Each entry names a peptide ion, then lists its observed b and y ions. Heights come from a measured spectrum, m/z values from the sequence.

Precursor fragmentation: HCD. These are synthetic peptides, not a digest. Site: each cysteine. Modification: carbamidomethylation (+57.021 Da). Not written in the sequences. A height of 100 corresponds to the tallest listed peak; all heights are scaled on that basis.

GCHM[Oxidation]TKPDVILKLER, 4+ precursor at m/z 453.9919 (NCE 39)
175.119	68	y1
178.063	2	b3(2+)
209.126	3	y3(2+)
218.059	7	b2
273.174	6	y4(2+)
304.162	29	y2
329.716	5	y5(2+)
355.118	29	b3
361.557	8	y9(3+)
386.258	6	y6(2+)
414.678	2	b7(2+)
417.246	100	y3
435.792	8	y7(2+)
472.192	17	b8(2+)
493.306	5	y8(2+)
502.154	10	b4
521.726	10	b9(2+)
541.832	16	y9(2+)
545.341	84	y4
603.201	7	b5
658.425	65	y5
731.296	4	b6
771.509	21	y6
870.577	10	y7
943.376	2	b8
985.604	11	y8
1042.444	2	b9
1082.657	5	y9

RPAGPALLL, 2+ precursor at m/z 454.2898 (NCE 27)
132.102	11	y1
240.140	1	b5(2+)
245.186	15	y2
254.161	1	b2
275.658	2	b6(2+)
325.198	1	b3
332.200	16	b7(2+)
358.270	1	y3
382.220	1	b4
388.742	6	b8(2+)
550.310	22	b6
663.394	100	b7
776.478	23	b8

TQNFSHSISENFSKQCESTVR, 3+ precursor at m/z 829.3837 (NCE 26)
175.119	21	y1
230.114	83	b2
344.156	29	b3
462.267	18	y4
491.225	16	b4
504.251	29	y8(2+)
547.767	21	y9(2+)
578.257	8	b5
591.310	13	y5
621.301	9	y10(2+)
623.278	19	b11(2+)
678.322	34	y11(2+)
715.316	19	b6
740.329	10	b13(2+)
742.844	12	y12(2+)
751.340	29	y6
786.360	32	y13(2+)
802.348	13	b7
804.376	10	b14(2+)
842.902	15	y14(2+)
868.405	15	b15(2+)
879.399	65	y7
886.418	50	y15(2+)
915.432	18	b8
954.947	71	y16(2+)
998.463	76	y17(2+)
1002.464	10	b9
1007.494	25	y8
1071.997	47	y18(2+)
1094.526	26	y9
1129.019	100	y19(2+)
1131.506	15	b10
1245.549	10	b11
1392.618	11	b12
1479.650	11	b13
1571.712	15	y13

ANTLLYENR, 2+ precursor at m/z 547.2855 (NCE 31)
175.119	19	y1
186.087	28	b2
287.135	34	b3
289.162	11	y2
400.219	13	b4
418.204	15	y3
454.745	5	y7(2+)
513.303	3	b5
581.268	76	y4
694.352	100	y5
807.436	35	y6
908.484	28	y7

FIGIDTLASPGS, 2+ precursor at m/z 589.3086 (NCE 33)
106.050	5	y1
163.071	2	y2
260.124	100	y3
261.160	15	b2
318.181	8	b3
347.156	19	y4
431.265	1	b4
546.292	3	b5
647.340	4	b6
760.424	3	b7
918.493	2	b9

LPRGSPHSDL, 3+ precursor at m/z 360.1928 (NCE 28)
132.102	11	y1
247.129	5	y2
304.679	2	b6(2+)
334.161	4	y3
373.209	15	b7(2+)
416.725	7	b8(2+)
434.717	3	y8(2+)
471.220	4	y4
474.238	75	b9(2+)
483.244	100	y9(2+)
511.299	7	b5
568.273	3	y5
712.326	2	y7

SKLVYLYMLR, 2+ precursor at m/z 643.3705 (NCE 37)
175.119	26	y1
216.134	54	b2
288.203	5	y2
329.218	36	b3
419.243	7	y3
428.287	10	b4
582.307	23	y4
591.350	1	b5
695.391	33	y5
858.454	100	y6
957.523	88	y7
1070.607	81	y8

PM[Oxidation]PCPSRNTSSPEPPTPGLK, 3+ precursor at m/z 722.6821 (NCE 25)
147.113	2	y1
159.113	3	y3(2+)
245.095	38	b2
355.216	2	y7(2+)
414.271	3	y4
468.263	4	y9(2+)
572.747	2	b10(2+)
616.263	3	b11(2+)
709.424	8	y7
729.311	7	b13(2+)
832.934	6	y16(2+)
876.888	4	b16(2+)
935.520	4	y9
953.925	2	b18(2+)
961.475	100	y18(2+)
1022.552	2	y10
1034.993	2	y19(2+)
1231.519	2	b11

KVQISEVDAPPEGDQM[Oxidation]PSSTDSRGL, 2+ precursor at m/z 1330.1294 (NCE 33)
228.171	7	b2
345.224	5	y3
356.229	30	b3
432.257	100	y4
469.313	26	b4
547.283	8	y5
556.345	8	b5
648.331	8	y6
685.388	19	b6
735.363	10	y7
784.456	17	b7
796.846	3	y15(2+)
822.395	5	y8
845.373	11	y16(2+)
899.483	33	b8
919.435	42	b17(2+)
919.448	42	y9
970.520	21	b9
1066.483	4	y10
1194.542	8	y11

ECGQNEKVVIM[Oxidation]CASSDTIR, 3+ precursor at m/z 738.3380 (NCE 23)
175.119	10	y1
290.081	29	b2
389.251	8	y3
455.208	15	y8(2+)
473.208	13	b8(2+)
475.161	2	b4
504.278	10	y4
522.743	19	b9(2+)
528.726	72	y9(2+)
579.285	12	b10(2+)
585.268	72	y10(2+)
591.310	30	y5
634.802	17	y11(2+)
652.802	18	b11(2+)
678.342	100	y6
684.336	3	y12(2+)
718.246	4	b6
732.818	12	b12(2+)
748.384	17	y13(2+)
749.379	64	y7
768.336	16	b13(2+)
812.905	15	y14(2+)
846.341	3	b7
869.927	35	y15(2+)
909.409	90	y8
933.956	8	y16(2+)
945.409	12	b8
962.467	67	y17(2+)
1044.478	19	b9
1056.445	54	y9
1157.562	13	b10
1169.529	18	y10

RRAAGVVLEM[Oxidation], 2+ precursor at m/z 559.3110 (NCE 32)
166.053	36	y1
295.096	9	y2
306.190	6	b6(2+)
355.725	25	b7(2+)
408.180	7	y3
412.267	35	b8(2+)
476.788	100	b9(2+)
611.374	7	b6
710.442	16	b7
823.526	10	b8
952.569	8	b9